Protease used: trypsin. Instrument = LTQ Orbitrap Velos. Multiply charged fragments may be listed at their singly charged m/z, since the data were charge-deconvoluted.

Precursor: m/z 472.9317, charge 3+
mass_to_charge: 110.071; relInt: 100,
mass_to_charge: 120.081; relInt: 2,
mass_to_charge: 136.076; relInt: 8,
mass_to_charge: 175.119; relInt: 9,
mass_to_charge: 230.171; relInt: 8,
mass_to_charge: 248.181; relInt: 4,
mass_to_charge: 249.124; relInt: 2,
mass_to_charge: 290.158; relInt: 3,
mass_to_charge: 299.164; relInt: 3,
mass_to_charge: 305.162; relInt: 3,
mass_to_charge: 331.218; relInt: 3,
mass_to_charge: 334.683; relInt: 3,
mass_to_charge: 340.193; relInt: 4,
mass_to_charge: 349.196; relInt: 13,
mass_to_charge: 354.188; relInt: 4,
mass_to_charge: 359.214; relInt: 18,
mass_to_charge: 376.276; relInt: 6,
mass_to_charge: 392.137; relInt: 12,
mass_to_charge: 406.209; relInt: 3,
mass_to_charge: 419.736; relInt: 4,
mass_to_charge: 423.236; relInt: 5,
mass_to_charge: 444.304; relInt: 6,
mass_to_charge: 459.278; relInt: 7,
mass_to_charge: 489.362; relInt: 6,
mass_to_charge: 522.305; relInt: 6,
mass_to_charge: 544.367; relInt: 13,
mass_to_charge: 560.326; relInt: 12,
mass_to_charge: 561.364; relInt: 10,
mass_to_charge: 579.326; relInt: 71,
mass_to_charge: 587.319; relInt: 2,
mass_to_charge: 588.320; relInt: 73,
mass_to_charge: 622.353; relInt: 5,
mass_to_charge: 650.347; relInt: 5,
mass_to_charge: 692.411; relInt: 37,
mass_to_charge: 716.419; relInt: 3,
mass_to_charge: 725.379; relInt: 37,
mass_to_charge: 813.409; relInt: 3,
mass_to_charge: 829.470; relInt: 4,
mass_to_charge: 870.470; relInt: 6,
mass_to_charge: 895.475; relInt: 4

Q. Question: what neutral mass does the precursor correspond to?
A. 1415.773 Da, found by subtracting 1.00728 from the m/z and multiplying the difference by 3.

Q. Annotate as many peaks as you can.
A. 175.119 -> y1 +R, 423.236 -> y3 +TF, 522.305 -> y4 +V, 579.326 -> y5 +G, 692.411 -> y6 +L, 829.470 -> y7 +H, 331.218 -> b1 +[+229.1629]-T, 459.278 -> b3 +AG, 588.320 -> b4 +E, 725.379 -> b5 +H, 419.736 -> b6^2 +L, 305.162 -> y2-NH3, 406.209 -> y3-NH3, 354.188 -> b5-H2O^2, 560.326 -> a4, 249.124 -> int(TF), 110.071 -> imm H, 120.081 -> imm F, 230.171 -> intact tag

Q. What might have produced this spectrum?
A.
  [+229.1629]-TAGEHLGVTFR | secure, 99%

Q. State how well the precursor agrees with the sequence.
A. The m/z should be 472.9314 in theory, so the error is +0.6 ppm.

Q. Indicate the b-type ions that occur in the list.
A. b1, b3, b4, b5 and b6.

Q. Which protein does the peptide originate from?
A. MAGUK p55 subfamily member 2 (Mpp2, Q9WV34), residues 146 to 156.

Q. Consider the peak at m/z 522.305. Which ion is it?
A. m/z 522.305 = y4; the last 4 residues (VTFR), charge 1+.